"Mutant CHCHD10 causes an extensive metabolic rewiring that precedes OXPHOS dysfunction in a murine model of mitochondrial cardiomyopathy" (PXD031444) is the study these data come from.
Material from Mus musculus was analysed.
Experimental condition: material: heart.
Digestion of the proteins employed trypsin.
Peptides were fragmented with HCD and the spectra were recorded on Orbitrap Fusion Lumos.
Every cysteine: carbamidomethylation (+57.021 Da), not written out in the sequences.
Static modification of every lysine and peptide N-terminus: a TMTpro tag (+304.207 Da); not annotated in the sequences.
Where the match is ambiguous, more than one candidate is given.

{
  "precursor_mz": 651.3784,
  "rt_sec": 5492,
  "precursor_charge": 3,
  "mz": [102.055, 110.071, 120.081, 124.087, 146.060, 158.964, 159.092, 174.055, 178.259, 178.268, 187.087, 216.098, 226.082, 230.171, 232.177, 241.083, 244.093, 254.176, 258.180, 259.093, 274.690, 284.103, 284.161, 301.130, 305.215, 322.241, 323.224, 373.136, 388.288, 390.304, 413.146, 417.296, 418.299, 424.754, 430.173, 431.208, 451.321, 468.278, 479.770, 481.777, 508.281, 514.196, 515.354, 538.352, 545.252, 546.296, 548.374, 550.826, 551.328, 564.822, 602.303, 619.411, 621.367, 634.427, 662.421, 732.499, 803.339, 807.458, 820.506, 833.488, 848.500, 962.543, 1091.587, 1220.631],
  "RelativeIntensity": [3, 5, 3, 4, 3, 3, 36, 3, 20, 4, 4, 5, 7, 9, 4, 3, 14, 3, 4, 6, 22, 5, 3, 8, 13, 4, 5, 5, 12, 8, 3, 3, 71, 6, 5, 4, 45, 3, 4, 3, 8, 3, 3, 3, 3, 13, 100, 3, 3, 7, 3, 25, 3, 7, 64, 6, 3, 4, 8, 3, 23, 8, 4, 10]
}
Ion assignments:
m/z 102.055: immonium E
m/z 120.081: immonium F
m/z 159.092: immonium W
m/z 216.098: int(NE-CO)
m/z 226.082: int(NE-H2O)
m/z 241.083: int(EE-H2O)
m/z 244.093: int(NE)
m/z 259.093: int(EE)
m/z 274.690: y2++
m/z 301.130: int(WN)
m/z 305.215: tag ion
m/z 373.136: int(NEE)
m/z 390.304: a1+
m/z 418.299: b1+
m/z 430.173: int(WNE)
m/z 431.208: int(PFW)
m/z 451.321: y1+
m/z 515.354: b2+
m/z 545.252: int(PFWN)
m/z 548.374: y2+
m/z 619.411: y3+
m/z 634.427: a3+
m/z 662.421: b3+
m/z 732.499: y4+
m/z 803.339: int(PFWNEE)
m/z 820.506: a4+
m/z 848.500: b4+
m/z 962.543: b5+
m/z 1091.587: b6+
m/z 1220.631: b7+
Best hit: LPFWNEEIAPK, probability 99%
Modified residues: only the fixed ones | Elemental formula: C81[13C]14H144N16[15N]4O23 | Precursor error: +3.6 ppm | Bond coverage: 10 of 10 | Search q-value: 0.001 | Protein match: Phosphoglycerate mutase 2 (Pgam2, O70250) | Protein positions: 164-174 | Species: Mus musculus | Measured neutral mass: 1951.113 Da | Peptide ends: one end was not made by the enzyme | Residues the ladder does not order: none